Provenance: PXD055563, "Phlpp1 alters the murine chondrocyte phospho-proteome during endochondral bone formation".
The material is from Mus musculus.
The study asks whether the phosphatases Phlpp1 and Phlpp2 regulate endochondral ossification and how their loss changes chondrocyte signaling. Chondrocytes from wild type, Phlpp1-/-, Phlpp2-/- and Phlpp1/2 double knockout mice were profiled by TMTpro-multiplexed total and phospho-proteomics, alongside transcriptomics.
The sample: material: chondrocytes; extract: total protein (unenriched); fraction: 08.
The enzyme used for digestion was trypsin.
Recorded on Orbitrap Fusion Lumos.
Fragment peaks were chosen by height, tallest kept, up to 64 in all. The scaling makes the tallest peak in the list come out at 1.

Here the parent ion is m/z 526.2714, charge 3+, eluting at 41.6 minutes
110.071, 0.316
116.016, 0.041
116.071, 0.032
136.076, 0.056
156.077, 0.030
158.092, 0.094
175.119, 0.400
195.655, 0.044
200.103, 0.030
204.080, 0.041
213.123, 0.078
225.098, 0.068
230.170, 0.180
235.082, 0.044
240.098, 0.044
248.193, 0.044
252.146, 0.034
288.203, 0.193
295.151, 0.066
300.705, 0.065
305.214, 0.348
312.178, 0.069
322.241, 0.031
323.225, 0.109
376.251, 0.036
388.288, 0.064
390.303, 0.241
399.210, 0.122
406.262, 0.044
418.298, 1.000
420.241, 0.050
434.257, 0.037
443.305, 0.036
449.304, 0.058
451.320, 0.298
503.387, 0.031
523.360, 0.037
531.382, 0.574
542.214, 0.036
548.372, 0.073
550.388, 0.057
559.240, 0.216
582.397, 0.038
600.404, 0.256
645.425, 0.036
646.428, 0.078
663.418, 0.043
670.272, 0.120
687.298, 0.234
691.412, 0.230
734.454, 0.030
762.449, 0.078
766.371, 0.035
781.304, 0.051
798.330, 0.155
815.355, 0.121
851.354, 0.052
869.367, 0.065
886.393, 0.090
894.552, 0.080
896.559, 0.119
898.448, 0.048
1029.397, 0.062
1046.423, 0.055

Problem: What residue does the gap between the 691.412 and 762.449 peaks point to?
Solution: With a residue mass of 71.037, alanine (A) matches the gap of 71.037.

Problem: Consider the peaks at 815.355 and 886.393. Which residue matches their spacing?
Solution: That is a gap of 71.038, so it matches alanine (A) (residue mass 71.037).

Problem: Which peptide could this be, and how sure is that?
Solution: [TMTpro]-IIC[Carbamidomethyl]AQQC[Carbamidomethyl]SHR (very strong, 99%)

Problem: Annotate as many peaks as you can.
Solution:
Imm-H 110.071
y(1)-NH3 158.092
y(1) 175.119
int(AQ) 200.103
int(SH) 225.098
y(2)-NH3 295.151
intact tag 305.214
y(2) 312.178
a(1) 390.303
y(3) 399.210
b(1) 418.298
a(2) 503.387
b(2) 531.382
y(4)-NH3 542.214
y(4) 559.240
a(3) 663.418
y(5)-NH3 670.272
y(5) 687.298
b(3) 691.412
a(4) 734.454
b(4) 762.449
y(6)-NH3 798.330
y(6) 815.355
y(7)-NH3 869.367
y(7) 886.393
y(8)-NH3 1029.397
y(8) 1046.423

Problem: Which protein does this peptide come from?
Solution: Epidermal growth factor receptor (Egfr, Q01279), residues 213 to 222.

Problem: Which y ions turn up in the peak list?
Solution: y1, y2, y3, y4, y5, y6, y7 and y8.

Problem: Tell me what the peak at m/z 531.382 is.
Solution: The peak at m/z 531.382 is assigned to b(2), which represents the first 2 residues (II), charge 1+.

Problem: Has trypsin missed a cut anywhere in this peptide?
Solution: None present.